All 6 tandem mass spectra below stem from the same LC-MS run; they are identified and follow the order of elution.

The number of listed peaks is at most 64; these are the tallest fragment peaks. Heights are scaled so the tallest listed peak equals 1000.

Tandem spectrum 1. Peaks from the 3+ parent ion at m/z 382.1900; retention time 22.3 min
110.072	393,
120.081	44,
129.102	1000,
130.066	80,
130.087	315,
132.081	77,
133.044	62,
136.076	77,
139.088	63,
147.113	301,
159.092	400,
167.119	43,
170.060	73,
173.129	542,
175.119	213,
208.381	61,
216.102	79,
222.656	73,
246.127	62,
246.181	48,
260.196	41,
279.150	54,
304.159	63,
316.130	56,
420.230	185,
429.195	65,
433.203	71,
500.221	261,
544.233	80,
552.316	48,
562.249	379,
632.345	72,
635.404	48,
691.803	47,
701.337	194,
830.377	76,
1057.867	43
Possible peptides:
* KWESGHC[Carbamidomethyl]LK, probability 0.99
Modifications: carbamidomethylation on C7 | Error: -1.2 ppm | Bonds covered: 6 of 8 | Organism: Homo sapiens
Ions assigned: 110.072 [H immonium], 129.102 [y1-H2O], 130.087 [y1-NH3], 133.044 [C(cam) immonium], 147.113 [y1], 159.092 [W immonium], 260.196 [y2], 279.150 [y4^2], 420.230 [y3], 500.221 [y8-NH3^2], 701.337 [y6], 830.377 [y7]

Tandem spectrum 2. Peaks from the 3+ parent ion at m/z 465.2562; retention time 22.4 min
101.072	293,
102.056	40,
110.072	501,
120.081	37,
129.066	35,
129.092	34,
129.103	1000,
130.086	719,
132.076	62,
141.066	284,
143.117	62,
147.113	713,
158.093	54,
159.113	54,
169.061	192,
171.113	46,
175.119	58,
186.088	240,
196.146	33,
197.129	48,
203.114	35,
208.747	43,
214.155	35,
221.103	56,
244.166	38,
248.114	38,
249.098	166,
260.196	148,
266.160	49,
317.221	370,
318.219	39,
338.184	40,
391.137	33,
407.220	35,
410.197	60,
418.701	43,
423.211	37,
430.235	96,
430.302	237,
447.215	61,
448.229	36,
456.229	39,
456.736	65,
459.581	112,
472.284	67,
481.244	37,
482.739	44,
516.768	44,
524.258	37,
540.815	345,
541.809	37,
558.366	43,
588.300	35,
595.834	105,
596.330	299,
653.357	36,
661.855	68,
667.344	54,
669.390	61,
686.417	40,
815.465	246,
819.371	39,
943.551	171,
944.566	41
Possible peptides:
* ANQHKEQQLGLK, probability 0.99
Modifications: none | Error: -0.4 ppm | Bonds covered: 11 of 11 | Organism: Homo sapiens
Ions assigned: 101.072 [Q immonium], 102.056 [E immonium], 110.072 [H immonium], 129.103 [y1-H2O], 130.086 [y1-NH3], 143.117 [internal LG-CO], 147.113 [y1], 158.093 [a2], 159.113 [y3^2], 169.061 [b2-NH3], 171.113 [internal LG], 186.088 [b2], 260.196 [y2], 266.160 [internal HK], 317.221 [y3], 410.197 [b7-NH3^2], 418.701 [b7^2], 430.302 [y4], 459.581 [prec-NH3^3], 472.284 [y8^2], 482.739 [b8^2], 540.815 [y9^2], 558.366 [y5], 595.834 [y10-H2O^2], 596.330 [y10-NH3^2], 653.357 [y11-NH3^2], 661.855 [y11^2], 669.390 [y6-NH3], 686.417 [y6], 815.465 [y7], 819.371 [b7-NH3], 943.551 [y8]

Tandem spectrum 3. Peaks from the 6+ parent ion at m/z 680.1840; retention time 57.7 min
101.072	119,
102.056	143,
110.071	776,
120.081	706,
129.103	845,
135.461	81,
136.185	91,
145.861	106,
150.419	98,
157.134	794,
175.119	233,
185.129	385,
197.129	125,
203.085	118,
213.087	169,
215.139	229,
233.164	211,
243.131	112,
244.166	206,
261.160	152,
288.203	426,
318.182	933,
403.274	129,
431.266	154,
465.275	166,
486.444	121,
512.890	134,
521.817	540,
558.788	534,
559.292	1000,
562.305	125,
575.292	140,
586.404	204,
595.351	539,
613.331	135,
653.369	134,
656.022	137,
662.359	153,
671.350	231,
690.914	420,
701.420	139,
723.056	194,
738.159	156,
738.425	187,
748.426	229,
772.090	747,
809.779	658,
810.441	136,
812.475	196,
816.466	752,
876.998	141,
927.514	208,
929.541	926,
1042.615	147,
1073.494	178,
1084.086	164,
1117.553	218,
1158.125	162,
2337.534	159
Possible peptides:
* AIM[Oxidation]KDPDDHTVC[Carbamidomethyl]HLLFANQTEKDILLRPELEELR, probability 0.90
Modifications: oxidation on M3 and carbamidomethylation on C12 | Error: +2.4 ppm | Bonds covered: 13 of 33 | Organism: Homo sapiens
Ions assigned: 101.072 [Q immonium], 102.056 [E immonium], 110.071 [H immonium], 120.081 [F immonium], 157.134 [a2], 175.119 [y1], 185.129 [b2], 288.203 [y2], 512.890 [b13^3], 575.292 [b5], 690.914 [y11^2], 723.056 [y18^3], 748.426 [y12^2], 772.090 [y19^3], 809.779 [y20^3], 812.475 [y13^2], 876.998 [y14^2], 927.514 [y15^2], 1084.086 [y18^2]
Likely also present: GLFIIDDKGILR, 2+, precursor 680.40. Ions: 318.182 [b3], 431.266 [b4], 586.404 [y5], 929.541 [y8]

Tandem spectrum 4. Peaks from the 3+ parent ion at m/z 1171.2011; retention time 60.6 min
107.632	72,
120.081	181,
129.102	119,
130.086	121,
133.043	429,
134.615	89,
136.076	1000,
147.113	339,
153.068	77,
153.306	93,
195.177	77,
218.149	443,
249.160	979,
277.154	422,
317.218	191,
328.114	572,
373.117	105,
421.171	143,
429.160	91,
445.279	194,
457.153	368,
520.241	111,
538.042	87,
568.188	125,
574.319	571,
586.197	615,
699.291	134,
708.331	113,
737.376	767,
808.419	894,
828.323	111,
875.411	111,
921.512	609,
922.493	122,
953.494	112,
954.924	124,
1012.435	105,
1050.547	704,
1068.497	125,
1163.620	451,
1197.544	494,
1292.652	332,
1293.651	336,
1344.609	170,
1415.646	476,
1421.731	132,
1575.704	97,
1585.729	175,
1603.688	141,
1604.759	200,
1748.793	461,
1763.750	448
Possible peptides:
* YLSNAYAREEFASTC[Carbamidomethyl]PDDEEIELAYEQVAK, probability 0.99
Modifications: carbamidomethylation on C15 | Error: +1.2 ppm | Bonds covered: 19 of 29 | Organism: Homo sapiens
Ions assigned: 120.081 [F immonium], 129.102 [y1-H2O], 130.086 [y1-NH3], 133.043 [C(cam) immonium], 136.076 [Y immonium], 147.113 [y1], 218.149 [y2], 249.160 [a2], 277.154 [b2], 317.218 [y3], 328.114 [internal PDD], 373.117 [internal C[Carbamidomethyl]PD], 421.171 [internal YEQ], 445.279 [y4], 457.153 [internal PDDE], 520.241 [internal YEQV], 574.319 [y5], 586.197 [internal PDDEE], 708.331 [b12^2], 737.376 [y6], 808.419 [y7], 921.512 [y8], 954.924 [y16^2], 1050.547 [y9], 1068.497 [b9], 1163.620 [y10], 1197.544 [b10], 1292.652 [y11], 1293.651 [y11 isotope], 1344.609 [b11], 1415.646 [b12], 1421.731 [y12], 1585.729 [b14-H2O], 1748.793 [y15], 1763.750 [b15]

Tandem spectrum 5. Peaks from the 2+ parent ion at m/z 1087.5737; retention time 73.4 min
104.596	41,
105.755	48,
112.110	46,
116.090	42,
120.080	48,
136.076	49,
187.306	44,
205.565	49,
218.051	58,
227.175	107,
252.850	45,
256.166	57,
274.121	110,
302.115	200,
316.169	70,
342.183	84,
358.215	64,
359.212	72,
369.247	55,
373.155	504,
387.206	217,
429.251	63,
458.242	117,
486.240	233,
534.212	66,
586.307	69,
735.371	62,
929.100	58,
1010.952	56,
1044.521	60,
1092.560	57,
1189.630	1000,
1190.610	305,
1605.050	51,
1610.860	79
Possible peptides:
* ILMAAPGM[Oxidation]AIPPFIMNTLEK, probability 0.90
Modifications: oxidation on M8 | Error: -1.0 ppm | Bonds covered: 6 of 19 | Organism: Homo sapiens
Ions assigned: 120.080 [F immonium], 227.175 [b2], 274.121 [internal MAA], 302.115 [internal PGM[Oxidation]], 316.169 [internal LMA], 342.183 [internal PPF], 358.215 [b3], 373.155 [internal APGM[Oxidation]], 387.206 [internal LMAA], 429.251 [b4], 486.240 [internal PGM[Oxidation]AI], 586.307 [y10-H2O^2], 735.371 [y6], 1092.560 [y9], 1189.630 [y10], 1610.860 [y15-CH4SO]

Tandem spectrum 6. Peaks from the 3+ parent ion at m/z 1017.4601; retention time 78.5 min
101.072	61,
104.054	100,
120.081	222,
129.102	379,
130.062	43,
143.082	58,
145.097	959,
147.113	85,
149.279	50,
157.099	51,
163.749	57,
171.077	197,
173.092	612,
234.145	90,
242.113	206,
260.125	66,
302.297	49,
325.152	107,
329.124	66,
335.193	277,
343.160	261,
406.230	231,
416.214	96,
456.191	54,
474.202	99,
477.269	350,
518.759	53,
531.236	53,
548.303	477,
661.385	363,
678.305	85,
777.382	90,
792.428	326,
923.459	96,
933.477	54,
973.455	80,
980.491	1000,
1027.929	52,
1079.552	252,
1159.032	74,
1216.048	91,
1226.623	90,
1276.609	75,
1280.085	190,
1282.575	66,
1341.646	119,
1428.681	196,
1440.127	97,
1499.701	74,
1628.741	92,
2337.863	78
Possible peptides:
* TASTMENDEESVKEASDFVGMMLAAATSK, probability 0.99
Modifications: none | Error: +0.6 ppm | Bonds covered: 19 of 28 | Organism: Homo sapiens
Ions assigned: 104.054 [M immonium], 120.081 [F immonium], 129.102 [y1-H2O], 143.082 [internal AA], 145.097 [a2], 147.113 [y1], 157.099 [internal VG], 173.092 [b2], 234.145 [y2], 242.113 [b3-H2O], 260.125 [b3], 335.193 [y3], 343.160 [b4-H2O], 406.230 [y4], 416.214 [internal KEAS], 474.202 [b5-H2O], 477.269 [y5], 548.303 [y6], 661.385 [y7], 792.428 [y8], 923.459 [y9], 980.491 [y10], 1079.552 [y11], 1226.623 [y12], 1280.085 [y24^2], 1341.646 [y13], 1428.681 [y14], 1499.701 [y15], 1628.741 [y16]

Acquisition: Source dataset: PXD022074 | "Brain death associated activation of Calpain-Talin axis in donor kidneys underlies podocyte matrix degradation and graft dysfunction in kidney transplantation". Sample species: Homo sapiens. Experimental condition: run type: fraction series; material: kidney cortex biopsy, pooled; fraction: gel slice 17. Digestion: trypsin. Instrument for these spectra: Q Exactive HF.